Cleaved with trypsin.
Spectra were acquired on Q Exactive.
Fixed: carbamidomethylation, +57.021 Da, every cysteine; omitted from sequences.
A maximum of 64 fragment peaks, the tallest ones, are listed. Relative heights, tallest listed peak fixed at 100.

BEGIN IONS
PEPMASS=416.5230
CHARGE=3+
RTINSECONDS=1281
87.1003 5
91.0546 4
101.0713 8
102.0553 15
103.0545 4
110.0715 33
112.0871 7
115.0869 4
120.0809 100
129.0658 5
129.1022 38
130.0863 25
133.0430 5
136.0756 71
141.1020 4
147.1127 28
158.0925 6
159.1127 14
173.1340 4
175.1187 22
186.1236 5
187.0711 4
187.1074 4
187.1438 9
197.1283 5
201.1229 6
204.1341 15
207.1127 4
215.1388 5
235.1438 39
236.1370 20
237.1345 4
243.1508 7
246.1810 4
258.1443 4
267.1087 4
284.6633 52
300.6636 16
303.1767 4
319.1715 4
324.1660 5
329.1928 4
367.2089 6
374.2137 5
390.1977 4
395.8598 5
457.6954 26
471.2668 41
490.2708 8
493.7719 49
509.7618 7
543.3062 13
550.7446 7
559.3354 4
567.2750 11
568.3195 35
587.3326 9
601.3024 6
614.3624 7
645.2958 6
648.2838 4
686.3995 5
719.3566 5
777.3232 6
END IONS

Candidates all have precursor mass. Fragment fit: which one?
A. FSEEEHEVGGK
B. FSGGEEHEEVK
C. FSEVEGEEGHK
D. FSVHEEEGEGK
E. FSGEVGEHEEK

D - FSVHEEEGEGK.

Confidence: 0.99
Identified fragments: imm E 102.0553, imm H 110.0715, imm F 120.0809, y1-H2O 129.1022, y1-NH3 130.0863, y1 147.1127, y2-H2O 186.1236, y2-NH3 187.1074, y2 204.1341, a2 207.1127, SVH internal 324.1660, y4 390.1977, y8 2+ 457.6954, y10 2+ 550.7446, y6 648.2838, y7 777.3232